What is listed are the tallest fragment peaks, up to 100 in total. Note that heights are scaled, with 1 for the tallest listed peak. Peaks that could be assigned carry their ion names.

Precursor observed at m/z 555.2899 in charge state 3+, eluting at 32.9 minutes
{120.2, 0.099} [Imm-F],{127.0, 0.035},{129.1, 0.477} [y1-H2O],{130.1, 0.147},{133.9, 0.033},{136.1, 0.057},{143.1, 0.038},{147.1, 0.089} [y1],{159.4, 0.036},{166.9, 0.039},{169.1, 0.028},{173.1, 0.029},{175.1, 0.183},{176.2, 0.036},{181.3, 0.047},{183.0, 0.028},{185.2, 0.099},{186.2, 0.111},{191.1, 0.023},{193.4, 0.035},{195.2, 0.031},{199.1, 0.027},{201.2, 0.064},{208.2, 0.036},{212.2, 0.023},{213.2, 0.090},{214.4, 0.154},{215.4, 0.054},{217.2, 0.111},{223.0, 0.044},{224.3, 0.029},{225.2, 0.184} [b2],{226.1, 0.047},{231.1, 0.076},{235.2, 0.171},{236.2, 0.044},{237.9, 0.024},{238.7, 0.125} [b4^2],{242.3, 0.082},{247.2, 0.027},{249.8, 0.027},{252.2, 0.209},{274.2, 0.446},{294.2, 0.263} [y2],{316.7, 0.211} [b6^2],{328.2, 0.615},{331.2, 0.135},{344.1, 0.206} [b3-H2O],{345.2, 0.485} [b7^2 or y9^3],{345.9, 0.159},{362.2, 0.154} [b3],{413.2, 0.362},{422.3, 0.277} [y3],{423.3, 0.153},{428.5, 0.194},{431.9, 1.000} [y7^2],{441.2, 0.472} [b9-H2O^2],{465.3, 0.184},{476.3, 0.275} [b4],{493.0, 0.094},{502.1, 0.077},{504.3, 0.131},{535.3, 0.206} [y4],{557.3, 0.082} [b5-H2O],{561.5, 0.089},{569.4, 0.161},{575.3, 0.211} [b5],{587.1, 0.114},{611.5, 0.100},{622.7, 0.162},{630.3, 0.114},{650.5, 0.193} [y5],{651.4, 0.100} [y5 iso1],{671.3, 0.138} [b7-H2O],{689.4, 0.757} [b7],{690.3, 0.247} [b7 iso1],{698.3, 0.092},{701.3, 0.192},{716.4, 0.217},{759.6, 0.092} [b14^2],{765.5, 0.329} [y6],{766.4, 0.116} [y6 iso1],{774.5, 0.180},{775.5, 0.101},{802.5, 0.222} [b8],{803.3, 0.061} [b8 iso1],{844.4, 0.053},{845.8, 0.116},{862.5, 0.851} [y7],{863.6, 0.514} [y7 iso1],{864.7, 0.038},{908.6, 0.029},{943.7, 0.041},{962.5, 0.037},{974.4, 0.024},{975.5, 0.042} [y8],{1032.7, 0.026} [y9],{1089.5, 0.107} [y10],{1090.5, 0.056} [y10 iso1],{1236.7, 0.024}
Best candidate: SHHNVGGLPDDLKFK (prob. 99%)
Modifications: none
Elemental formula: C74H114N22O22
Calculated mass: 1662.8478 Da
Explained intensity: 56%
Organism: Mycolicibacterium smegmatis
Neutral mass: 1662.848 Da
Order not shown by the fragments: S1-H2

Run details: Sample: Mycolicibacterium smegmatis. Conditions of this sample: material: whole cells; medium: Middlebrook 7H9; time: mid-exponential phase (OD600 0.8); genotype: wild type. Cleaved with trypsin. Spectra from Orbitrap Fusion. Fragment m/z values are accurate only to about 0.5.